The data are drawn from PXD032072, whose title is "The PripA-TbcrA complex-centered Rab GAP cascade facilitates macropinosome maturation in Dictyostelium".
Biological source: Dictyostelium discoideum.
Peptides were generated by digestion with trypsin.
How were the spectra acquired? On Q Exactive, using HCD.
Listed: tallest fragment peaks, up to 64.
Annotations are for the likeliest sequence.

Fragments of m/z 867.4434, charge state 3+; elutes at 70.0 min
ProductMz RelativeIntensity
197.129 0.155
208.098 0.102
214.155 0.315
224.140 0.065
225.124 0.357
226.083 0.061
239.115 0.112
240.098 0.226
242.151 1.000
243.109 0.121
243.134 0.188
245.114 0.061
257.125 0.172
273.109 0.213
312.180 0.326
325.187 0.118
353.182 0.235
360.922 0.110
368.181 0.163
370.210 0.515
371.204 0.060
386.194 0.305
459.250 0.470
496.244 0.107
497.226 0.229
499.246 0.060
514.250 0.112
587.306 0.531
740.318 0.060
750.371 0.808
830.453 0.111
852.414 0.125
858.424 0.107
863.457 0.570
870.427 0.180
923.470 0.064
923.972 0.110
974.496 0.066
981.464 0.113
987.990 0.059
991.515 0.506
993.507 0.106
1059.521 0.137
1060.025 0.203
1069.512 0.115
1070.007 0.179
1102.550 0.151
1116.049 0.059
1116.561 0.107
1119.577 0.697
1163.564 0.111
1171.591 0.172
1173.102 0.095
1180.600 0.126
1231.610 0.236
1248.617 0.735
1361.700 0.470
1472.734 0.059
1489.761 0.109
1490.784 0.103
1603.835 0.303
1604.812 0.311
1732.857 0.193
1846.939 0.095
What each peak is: a2 = 214.155, b2-18 = 224.140, b2-17 = 225.124, b2 = 242.151, internal-NQ = 243.109, internal-EL = 243.134, internal-E(me)E-28 = 245.114, internal-QQ = 257.125, internal-E(me)E = 273.109, y2 = 312.180, b3-17 = 353.182, internal-IE(me)E-18 = 368.181, b3 = 370.210, internal-IE(me)E = 386.194, y3 = 459.250, internal-QIE(me)E = 514.250, y4 = 587.306, y5 = 750.371, y6 = 863.457, y14^2 = 923.470, y14^2 iso1 = 923.972, y7-17 = 974.496, y15^2 = 987.990, y7 = 991.515, y16^2 = 1059.521, y16^2 iso1 = 1060.025, y8-17 = 1102.550, y8 = 1119.577, y9 = 1248.617, y10 = 1361.700, y11-17 = 1472.734, y11 = 1489.761, y13 = 1732.857
Candidate peptides:
1. IQQIE(me)ELENQLEQQLYQFHR: moderate, 80%
2. IQQIEE(me)LENQLEQQLYQFHR: very weak, 5%
Protein match: PH domain-containing protein DDB_G0275795 (DDB_G0275795, Q1ZXL0)
Residues: 710-729
Species: Dictyostelium discoideum
Precursor neutral mass: 2599.308 Da